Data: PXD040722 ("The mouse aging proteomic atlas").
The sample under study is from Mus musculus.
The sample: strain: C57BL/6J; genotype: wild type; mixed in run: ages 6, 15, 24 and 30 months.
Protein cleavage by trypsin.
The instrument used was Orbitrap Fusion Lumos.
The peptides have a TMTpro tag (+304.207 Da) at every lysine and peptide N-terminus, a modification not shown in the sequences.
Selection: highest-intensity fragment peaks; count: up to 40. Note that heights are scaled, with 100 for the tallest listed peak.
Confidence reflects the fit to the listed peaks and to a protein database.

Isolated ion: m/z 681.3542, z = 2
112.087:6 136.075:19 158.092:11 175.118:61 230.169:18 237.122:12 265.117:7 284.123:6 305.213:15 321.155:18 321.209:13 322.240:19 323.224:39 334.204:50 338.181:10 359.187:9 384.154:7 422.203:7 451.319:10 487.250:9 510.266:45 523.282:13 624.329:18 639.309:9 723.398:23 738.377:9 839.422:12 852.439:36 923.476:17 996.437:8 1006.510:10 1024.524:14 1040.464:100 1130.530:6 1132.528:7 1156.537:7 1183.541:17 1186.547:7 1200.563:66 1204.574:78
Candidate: W[Dioxidation]TVEATYR - 90%
Mods: dioxidation on W1; Molecular formula: C55[13C]7H93N13[15N]2O19; Theoretical neutral mass: 1360.6948 Da; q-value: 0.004; Protein's organism: Mus musculus; Order taken from the database: none
Assignments: 112.087 is imm. R-NH3, 136.075 is imm. Y, 158.092 is y1-NH3, 175.118 is y1, 305.213 is intact tag, 321.155 is y2-NH3, 338.181 is y2, 422.203 is y3-NH3, 510.266 is y4, 523.282 is b1, 624.329 is b2, 639.309 is y5, 723.398 is b3, 738.377 is y6, 839.422 is y7, 852.439 is b4, 923.476 is b5, 1006.510 is b6-H2O, 1024.524 is b6